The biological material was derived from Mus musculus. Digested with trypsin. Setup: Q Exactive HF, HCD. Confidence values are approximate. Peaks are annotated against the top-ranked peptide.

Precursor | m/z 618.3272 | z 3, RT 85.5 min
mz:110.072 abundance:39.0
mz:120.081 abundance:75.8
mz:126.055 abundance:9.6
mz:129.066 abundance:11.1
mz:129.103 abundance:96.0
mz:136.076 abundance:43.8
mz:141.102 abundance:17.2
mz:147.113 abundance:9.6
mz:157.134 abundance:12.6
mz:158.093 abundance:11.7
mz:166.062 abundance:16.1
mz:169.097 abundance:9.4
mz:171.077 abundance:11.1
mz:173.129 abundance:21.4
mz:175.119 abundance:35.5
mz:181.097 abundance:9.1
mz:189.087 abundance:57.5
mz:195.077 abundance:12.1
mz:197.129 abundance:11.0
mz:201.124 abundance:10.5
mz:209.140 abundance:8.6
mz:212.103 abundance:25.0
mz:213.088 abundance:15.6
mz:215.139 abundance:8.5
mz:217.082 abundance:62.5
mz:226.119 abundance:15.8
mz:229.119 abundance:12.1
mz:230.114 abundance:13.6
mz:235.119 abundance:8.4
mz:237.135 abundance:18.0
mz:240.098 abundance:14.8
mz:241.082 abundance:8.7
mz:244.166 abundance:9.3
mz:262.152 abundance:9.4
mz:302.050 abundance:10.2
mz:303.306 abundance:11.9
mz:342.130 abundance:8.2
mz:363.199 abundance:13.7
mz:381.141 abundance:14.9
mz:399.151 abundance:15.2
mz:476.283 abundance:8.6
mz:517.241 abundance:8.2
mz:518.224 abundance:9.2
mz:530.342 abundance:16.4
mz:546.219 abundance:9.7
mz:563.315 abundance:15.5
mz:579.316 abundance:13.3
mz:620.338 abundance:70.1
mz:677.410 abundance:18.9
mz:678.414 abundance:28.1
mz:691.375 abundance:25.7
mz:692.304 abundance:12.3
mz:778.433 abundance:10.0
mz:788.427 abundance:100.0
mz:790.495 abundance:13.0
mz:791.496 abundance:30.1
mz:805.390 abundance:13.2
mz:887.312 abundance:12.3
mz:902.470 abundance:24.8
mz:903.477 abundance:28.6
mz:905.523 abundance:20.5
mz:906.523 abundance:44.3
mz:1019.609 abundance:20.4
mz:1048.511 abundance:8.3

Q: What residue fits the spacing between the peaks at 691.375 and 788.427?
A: The separation is 97.052, consistent with proline (P) at residue mass 97.053.

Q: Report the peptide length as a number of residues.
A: Length: 17 residues.

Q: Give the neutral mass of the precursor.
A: 1851.960 Da = 3 × (m/z − 1.00728).

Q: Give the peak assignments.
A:
175.12 y1 +R
262.15 y2 +S
363.20 y3 +T
476.28 y4 +I
563.32 y5 +S
620.34 y6 +G
691.38 y7 +A
788.43 y8 +P
902.47 y9 +N
158.09 y1-NH3
240.10 b2-H2O
241.08 b2-NH3
342.13 b3-NH3
399.15 b4-NH3
546.22 b5-NH3
692.30 b6-H2O
805.39 b7-H2O
1048.51 b9-NH3
230.11 a2
226.12 internal PAG
120.08 imm F

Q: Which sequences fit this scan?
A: {"QETGFFLKNPAGSITSR": 0.99}

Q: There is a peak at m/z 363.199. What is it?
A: The ion observed at m/z 363.199 is y3. It represents the last 3 residues (TSR), charge 1+.

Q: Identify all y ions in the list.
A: y1, y2, y3, y4, y5, y6, y7, y8 and y9.

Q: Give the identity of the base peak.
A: The identity of the m/z 788.427 peak is y8: the last 8 residues (PAGSITSR), charge 1+.